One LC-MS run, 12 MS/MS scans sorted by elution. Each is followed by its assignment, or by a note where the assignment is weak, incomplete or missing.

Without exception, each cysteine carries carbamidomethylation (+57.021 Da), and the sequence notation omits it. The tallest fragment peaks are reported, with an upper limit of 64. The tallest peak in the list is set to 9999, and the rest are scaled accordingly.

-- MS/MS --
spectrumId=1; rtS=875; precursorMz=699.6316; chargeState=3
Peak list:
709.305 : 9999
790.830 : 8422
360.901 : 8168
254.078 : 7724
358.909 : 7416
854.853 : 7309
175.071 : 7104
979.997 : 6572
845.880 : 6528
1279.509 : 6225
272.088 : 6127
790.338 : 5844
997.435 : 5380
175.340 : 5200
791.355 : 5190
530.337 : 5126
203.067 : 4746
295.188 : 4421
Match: EGTTQHSTGAGDHCYYQGK, weak
Peak annotations:
y14^2: 790.830
y15^2: 854.853
b13: 1279.509

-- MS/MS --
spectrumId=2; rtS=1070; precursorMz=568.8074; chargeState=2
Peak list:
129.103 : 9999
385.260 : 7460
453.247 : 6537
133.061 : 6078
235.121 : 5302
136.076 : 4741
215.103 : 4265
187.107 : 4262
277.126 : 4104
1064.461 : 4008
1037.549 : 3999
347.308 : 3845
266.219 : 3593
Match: no confident match

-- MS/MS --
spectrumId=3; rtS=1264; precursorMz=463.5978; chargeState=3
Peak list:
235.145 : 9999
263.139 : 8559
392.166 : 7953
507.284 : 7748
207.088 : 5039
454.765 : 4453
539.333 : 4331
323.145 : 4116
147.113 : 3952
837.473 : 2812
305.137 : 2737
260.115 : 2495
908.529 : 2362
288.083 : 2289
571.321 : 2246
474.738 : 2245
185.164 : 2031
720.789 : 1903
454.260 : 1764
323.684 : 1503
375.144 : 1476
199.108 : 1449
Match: no confident match

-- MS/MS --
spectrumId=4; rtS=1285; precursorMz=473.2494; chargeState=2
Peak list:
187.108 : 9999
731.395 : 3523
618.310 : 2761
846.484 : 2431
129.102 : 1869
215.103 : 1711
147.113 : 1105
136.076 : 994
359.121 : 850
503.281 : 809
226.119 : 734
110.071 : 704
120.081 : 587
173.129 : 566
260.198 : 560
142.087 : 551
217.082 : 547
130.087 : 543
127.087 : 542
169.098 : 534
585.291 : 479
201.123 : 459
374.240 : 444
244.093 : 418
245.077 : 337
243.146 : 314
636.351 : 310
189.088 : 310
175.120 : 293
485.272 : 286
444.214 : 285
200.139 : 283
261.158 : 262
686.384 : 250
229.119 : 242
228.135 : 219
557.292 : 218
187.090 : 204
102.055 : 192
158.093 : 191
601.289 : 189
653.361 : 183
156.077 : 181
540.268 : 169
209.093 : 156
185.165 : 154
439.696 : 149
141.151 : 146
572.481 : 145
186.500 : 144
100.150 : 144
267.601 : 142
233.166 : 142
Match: DVIDENIK, very strong
Modified residues: none | Error: +2.9 ppm | Bond coverage: 6 of 7
Peak annotations:
a2: 187.108
y6: 731.395
y5: 618.310
y1-H2O: 129.102
b2: 215.103
y1: 147.113
internal-DEN: 359.121
y4: 503.281
y2: 260.198
internal-DE-CO: 217.082
y1-NH3: 130.087
internal-ID-CO: 201.123
y3: 374.240
internal-EN: 244.093
internal-DE: 245.077
y4-H2O: 485.272
internal-NI-CO: 200.139
internal-ID: 229.119
internal-NI: 228.135
E immonium: 102.055
y5-NH3: 601.289

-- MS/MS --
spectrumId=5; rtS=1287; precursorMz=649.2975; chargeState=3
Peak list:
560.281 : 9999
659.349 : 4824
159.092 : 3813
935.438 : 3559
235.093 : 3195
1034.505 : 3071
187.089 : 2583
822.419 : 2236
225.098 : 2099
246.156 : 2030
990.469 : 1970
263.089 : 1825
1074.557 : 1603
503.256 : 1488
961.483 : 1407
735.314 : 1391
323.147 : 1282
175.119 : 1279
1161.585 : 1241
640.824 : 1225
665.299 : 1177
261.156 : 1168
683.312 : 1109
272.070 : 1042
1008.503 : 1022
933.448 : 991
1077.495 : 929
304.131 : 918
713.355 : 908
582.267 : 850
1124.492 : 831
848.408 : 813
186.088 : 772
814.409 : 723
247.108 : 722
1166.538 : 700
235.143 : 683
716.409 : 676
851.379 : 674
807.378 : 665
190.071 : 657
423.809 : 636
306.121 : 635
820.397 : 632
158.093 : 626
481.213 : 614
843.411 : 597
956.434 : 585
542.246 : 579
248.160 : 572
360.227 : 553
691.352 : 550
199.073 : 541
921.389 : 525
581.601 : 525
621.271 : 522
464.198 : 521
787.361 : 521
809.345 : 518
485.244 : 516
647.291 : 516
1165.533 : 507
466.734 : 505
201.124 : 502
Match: no reliable match

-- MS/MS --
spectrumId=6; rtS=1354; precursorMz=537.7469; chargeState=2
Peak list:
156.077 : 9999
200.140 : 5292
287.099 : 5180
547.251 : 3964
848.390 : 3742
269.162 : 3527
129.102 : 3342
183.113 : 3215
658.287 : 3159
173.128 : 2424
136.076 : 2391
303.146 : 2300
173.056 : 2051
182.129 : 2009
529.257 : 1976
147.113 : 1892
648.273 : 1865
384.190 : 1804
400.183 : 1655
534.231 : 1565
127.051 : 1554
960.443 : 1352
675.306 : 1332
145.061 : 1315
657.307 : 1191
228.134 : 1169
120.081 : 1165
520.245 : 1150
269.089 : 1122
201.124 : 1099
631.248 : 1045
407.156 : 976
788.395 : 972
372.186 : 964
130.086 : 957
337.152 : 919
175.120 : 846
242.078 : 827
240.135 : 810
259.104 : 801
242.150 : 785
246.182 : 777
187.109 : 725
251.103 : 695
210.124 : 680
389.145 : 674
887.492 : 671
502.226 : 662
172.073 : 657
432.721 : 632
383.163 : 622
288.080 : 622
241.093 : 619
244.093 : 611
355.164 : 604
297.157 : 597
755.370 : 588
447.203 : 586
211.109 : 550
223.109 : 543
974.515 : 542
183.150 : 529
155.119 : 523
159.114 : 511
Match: no reliable match

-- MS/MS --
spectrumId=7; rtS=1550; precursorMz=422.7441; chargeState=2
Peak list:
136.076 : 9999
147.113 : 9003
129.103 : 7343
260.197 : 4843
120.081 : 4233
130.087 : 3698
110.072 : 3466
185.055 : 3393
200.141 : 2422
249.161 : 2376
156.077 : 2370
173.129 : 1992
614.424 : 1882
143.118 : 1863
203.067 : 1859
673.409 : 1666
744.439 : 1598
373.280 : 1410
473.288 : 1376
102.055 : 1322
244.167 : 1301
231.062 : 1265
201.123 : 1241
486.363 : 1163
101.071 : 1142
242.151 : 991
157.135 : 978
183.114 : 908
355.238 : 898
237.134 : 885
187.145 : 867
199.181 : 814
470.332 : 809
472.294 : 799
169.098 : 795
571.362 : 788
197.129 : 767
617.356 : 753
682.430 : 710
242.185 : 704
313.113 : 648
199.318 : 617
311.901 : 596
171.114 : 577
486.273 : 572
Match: DDGALLIK, strong
Modified residues: none | Error: +4.1 ppm | Bond coverage: 5 of 7
Peak annotations:
y1: 147.113
y1-H2O: 129.103
y2: 260.197
y1-NH3: 130.087
y6: 614.424
a2: 203.067
y3: 373.280
b2: 231.062
y4: 486.363
internal-GAL: 242.151
y2-H2O: 242.185

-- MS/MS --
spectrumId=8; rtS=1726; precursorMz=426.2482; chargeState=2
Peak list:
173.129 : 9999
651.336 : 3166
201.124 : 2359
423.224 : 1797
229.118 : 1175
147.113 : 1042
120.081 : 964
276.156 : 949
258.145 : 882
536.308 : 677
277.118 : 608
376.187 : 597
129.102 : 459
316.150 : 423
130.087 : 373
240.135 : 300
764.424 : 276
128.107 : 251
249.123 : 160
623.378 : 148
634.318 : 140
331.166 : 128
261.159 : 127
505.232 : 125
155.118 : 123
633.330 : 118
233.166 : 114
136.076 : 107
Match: no confident match
Part of the spectrum fits: SLDIFEK, 2+, precursor 426.23. Ions: y1 147.113, b2 201.124, y2 276.156, b3 316.150, y3 423.224, y4 536.308, y5 651.336, y6 764.424

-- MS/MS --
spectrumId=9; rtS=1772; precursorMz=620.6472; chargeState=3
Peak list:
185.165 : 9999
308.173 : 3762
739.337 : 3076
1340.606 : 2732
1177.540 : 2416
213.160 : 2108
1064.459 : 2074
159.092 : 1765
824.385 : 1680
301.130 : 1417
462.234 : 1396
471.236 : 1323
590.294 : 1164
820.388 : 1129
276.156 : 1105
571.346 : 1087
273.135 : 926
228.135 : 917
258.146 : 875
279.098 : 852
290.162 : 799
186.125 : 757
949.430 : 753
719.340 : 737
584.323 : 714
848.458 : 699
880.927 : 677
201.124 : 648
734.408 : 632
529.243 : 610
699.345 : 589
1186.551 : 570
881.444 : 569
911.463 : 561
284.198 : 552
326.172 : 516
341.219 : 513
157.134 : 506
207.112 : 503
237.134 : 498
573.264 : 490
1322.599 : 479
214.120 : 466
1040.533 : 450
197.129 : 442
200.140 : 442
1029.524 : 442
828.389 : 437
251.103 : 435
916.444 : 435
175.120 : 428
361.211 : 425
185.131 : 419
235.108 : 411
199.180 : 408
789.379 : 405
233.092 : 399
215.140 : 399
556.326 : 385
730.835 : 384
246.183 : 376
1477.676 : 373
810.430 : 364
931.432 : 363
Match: VLGITDM[Oxidation]FDSSKANFAK, very weak
Peak annotations:
a2: 185.165
y13^2: 739.337
b2: 213.160
y15^2: 824.385
y4-NH3: 462.234
y16^2: 880.927
y2-NH3: 201.124
internal-LGI: 284.198
y2-H2O: 200.140
y13-NH3^2: 730.835
y13: 1477.676

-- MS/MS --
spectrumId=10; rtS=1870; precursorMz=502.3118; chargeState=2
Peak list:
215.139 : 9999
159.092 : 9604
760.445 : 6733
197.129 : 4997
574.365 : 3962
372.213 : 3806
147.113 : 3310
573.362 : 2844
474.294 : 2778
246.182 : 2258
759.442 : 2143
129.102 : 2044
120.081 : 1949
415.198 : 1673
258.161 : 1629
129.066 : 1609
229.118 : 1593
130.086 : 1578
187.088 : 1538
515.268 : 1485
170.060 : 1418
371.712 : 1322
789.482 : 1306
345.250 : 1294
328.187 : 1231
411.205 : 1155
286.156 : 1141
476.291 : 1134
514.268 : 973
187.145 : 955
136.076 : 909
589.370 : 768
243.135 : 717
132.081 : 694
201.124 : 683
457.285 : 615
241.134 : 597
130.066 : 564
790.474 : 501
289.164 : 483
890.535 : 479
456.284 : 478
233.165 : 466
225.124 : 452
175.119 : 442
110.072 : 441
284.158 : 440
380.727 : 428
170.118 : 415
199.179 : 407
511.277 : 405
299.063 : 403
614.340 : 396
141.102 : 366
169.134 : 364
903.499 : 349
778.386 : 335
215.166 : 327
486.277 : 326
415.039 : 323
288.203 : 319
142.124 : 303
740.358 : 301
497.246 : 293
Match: LTSLISTLR, moderate
Peak annotations:
b2: 215.139
b2-H2O: 197.129
y7: 789.482
y4: 476.291
a2: 187.145
y5: 589.370
y8: 890.535
y1: 175.119
b3-H2O: 284.158
y2: 288.203

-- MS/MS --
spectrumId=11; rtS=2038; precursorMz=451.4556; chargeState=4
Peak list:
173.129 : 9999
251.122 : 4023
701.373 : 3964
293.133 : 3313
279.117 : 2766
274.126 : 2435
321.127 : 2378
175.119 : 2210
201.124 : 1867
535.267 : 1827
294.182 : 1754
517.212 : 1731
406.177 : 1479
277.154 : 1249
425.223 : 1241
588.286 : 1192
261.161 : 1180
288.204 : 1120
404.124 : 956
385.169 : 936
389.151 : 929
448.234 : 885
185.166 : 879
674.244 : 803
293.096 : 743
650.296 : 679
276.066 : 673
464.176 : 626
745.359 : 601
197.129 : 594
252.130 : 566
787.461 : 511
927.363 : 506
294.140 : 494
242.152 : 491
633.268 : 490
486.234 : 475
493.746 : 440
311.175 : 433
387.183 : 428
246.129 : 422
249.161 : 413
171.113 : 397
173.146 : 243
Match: no reliable match

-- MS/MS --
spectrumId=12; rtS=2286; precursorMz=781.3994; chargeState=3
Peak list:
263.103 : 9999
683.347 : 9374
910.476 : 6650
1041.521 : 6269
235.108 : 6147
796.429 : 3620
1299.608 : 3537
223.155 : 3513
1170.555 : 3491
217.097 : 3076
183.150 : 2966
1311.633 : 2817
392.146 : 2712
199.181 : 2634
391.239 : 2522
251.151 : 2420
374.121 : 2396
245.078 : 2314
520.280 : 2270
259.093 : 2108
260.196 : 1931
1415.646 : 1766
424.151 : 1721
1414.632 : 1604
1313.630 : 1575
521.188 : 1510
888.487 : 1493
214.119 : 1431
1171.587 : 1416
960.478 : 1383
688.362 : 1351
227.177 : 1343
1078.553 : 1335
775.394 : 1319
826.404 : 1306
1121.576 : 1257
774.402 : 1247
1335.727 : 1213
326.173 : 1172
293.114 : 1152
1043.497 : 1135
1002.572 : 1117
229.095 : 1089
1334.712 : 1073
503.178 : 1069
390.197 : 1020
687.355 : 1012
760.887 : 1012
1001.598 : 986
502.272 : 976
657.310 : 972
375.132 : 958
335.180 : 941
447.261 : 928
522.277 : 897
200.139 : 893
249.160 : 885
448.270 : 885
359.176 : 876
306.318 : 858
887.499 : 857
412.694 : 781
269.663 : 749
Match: no confident match
Part of the spectrum fits: FDEEMNIYEMLK, 2+, precursor 781.35. Ions: y2 260.196, b2 263.103, y3 391.239, b3 392.146, y4 520.280, b4 521.188, y5 683.347, y6 796.429, y7 910.476, y9 1170.555, y11 1414.632

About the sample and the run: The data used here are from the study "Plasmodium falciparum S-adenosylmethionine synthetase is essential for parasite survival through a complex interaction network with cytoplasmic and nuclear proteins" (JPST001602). The sample: organism: Plasmodium falciparum; strain: NF54; extract: streptavidin pull-down of biotinylated proteins; method: nanoLC-MS/MS Orbitrap Exploris 480 DDA positive mode. Cleavage enzyme: trypsin. Frag. method: HCD.